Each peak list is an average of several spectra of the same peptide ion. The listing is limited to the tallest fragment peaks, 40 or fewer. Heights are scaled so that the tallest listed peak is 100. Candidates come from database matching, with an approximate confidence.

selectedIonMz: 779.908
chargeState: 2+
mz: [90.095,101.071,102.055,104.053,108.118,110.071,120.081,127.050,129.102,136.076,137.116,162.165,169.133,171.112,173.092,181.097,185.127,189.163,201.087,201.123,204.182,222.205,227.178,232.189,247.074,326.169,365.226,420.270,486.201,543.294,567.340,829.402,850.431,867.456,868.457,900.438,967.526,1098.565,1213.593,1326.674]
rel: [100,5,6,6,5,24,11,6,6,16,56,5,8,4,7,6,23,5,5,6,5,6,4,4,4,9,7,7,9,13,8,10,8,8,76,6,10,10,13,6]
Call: KLDM(+57.02)VPVEC(+57.02)VVR(+57.02)
ID confidence: 0.55
Ions assigned: 102.06 immonium E, 104.05 immonium M

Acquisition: The sample was sourced from Escherichia coli. Acquired with HCD fragmentation.